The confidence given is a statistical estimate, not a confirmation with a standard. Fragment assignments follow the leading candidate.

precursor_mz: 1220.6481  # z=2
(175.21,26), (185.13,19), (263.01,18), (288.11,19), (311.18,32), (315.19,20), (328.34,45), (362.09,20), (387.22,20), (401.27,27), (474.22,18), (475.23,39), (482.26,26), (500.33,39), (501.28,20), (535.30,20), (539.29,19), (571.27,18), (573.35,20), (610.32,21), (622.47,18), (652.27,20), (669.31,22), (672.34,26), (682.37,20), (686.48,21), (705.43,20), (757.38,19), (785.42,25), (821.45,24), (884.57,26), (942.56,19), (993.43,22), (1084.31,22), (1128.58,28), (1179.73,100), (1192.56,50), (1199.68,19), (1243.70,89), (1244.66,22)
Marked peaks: 175.21 is y1; 185.13 is a2; 288.11 is y2; 328.34 is b3; 401.27 is y3; 475.23 is b4; 482.26 is y4-H2O; 500.33 is y4; 622.47 is y11++; 669.31 is b6-NH3; 686.48 is b6; 757.38 is a7; 785.42 is b7; 884.57 is b8; 942.56 is y8; 1084.31 is b10; 1128.58 is y10-H2O; 1179.73 is b11-H2O; 1243.70 is y11; 1244.66 is y11 iso1
Possible identities:
1) LVDM[Oxidation]PNVVEAIPGM[Oxidation]NNITVILR: 0.99
Theoretical neutral mass: 2439.2866 Da
Error: -2.0 ppm
Bonds covered: 12 of 21
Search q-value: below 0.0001
Neutral mass: 2439.282 Da

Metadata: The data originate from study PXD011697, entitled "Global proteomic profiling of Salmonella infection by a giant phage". Sample conditions: organism: Salmonella enterica serovar Typhimurium; material: cells; medium: M9CA medium with glucose. The peptides result from digestion with trypsin. Measurements were performed with Orbitrap Fusion Lumos as the instrument. Fragment masses are of low resolution, good to about 0.5 m/z.